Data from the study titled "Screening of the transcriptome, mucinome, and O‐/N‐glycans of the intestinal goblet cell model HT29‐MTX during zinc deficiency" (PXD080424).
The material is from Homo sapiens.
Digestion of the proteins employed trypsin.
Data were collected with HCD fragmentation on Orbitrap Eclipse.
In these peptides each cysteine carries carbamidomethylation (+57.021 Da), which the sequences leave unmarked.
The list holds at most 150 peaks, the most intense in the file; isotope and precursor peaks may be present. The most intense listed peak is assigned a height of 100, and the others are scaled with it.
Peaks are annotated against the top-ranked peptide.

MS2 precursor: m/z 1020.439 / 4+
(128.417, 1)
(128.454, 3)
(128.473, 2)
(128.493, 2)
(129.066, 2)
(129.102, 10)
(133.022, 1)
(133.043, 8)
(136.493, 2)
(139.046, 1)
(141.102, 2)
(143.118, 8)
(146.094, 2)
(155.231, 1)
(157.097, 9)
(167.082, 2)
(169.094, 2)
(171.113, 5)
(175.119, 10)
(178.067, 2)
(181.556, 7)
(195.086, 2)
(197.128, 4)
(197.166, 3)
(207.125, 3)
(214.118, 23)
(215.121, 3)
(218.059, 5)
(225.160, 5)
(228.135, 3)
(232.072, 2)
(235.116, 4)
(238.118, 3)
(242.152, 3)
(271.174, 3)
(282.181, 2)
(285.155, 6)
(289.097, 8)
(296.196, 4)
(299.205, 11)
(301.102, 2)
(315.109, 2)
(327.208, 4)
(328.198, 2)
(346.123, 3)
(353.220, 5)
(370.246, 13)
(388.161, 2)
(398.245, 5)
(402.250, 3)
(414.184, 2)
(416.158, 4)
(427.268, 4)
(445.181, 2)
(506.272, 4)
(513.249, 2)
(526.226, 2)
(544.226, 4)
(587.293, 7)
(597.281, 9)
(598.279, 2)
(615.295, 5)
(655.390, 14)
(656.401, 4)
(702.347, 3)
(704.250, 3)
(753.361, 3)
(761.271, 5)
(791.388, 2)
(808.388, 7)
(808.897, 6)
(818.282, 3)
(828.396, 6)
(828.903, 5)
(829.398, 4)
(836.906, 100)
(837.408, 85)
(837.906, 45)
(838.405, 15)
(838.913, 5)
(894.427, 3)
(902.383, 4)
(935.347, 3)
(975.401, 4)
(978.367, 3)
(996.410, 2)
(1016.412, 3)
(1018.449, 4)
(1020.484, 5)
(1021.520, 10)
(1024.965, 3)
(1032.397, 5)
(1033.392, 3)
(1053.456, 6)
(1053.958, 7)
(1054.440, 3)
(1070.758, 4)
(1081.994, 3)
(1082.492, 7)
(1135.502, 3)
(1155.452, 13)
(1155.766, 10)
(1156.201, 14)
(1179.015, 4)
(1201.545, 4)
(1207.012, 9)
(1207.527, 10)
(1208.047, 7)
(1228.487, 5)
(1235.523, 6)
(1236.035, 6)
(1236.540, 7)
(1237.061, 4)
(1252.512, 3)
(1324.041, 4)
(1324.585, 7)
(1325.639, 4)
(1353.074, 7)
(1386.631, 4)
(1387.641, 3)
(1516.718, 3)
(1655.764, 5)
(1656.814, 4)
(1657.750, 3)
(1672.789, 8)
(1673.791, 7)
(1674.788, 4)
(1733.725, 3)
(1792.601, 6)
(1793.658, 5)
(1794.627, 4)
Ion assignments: y(1) +R (175.119), y(4) +GGL (402.250), y(7) +PGV (655.390), y(7)++ (328.198), y(13)++ (702.347), y(16) +PAT (1672.789), y(16)++ (836.906), y(17)++ +D (894.427), y(19)++ +TC (1024.965), y(20)++ +G (1053.456), y(21)++ +G (1081.994), y(23)++ +SY (1207.012), y(24)++ +G (1235.523), b(2) +VG (157.097), b(5) +LAG (398.245), b(24)++ (1252.512), y(2)-NH3 (271.174), y(11)-NH3 (1201.545), y(13)-NH3 (1386.631), y(16)-NH3 (1655.764), y(16)-NH3++ (828.396), a(2) (129.102), a(5) (370.246), int. GVG (214.118), int. GGL (228.135), int. GLA (242.152), int. AGC (289.097), int. CPSA (416.158), int. HGSY (445.181), int. PSACQC (704.250), imm. C(cam) (133.043), int. GVG isotope (215.121), y(16)-NH3++ isotope (828.903), y(16)-NH3++ 2nd isotope (829.398), y(16)++ isotope (837.408), y(16)++ 2nd isotope (837.906), y(16)++ 3rd isotope (838.405), y(20)++ isotope (1053.958), y(21)++ isotope (1082.492), y(24)++ isotope (1236.035), y(24)++ 2nd isotope (1236.540), y(13)-NH3 isotope (1387.641), y(16) isotope (1673.791), y(16) 2nd isotope (1674.788)
Putative IDs: {"VGLAGCPSACQCNPHGSYGGTCDPATGQCSCRPGVGGLR": 0.90}
PTMs: only the fixed ones
Molecular formula: C161H256N56O57S6
Monoisotopic mass: 4077.7179 Da
Share of listed intensity explained: 57%
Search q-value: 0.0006
Protein: Agrin (AGRN, O00468)
Organism: Homo sapiens
Neutral mass: 4077.727 Da